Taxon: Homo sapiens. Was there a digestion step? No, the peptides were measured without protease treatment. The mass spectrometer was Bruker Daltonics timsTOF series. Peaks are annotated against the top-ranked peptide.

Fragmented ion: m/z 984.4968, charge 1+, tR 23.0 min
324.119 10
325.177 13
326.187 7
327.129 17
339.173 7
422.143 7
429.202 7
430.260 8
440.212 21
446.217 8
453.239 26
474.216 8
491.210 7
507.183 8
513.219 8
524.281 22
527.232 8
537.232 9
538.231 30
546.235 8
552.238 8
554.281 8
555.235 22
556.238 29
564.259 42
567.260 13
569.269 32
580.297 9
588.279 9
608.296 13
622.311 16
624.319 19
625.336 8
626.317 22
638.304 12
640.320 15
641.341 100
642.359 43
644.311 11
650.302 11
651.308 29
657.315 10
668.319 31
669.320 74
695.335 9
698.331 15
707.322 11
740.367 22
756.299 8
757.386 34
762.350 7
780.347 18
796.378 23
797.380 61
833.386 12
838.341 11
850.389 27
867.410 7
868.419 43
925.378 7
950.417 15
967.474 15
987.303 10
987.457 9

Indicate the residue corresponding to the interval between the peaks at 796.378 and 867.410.
The gap is 71.032, which matches alanine (A), residue mass 71.037.

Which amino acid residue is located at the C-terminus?
Valine [V].

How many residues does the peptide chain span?
The peptide has 9 residues.

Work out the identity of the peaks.
b6	668.319
b8-NH3	850.389
int PNIQ	453.239
b7	796.378
int PNIQA	524.281
b5	555.235
int DPNI	440.212
y6-NH3	624.319
int DPN	327.129
prec-NH3	967.474
a6	640.320
b6-H2O	650.302
b5-H2O	537.232
a5	527.232
y4	430.260
b8	867.410

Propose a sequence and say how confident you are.
EVDPNIQAV
Reliability: 99%

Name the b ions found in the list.
b5, b6, b7 and b8.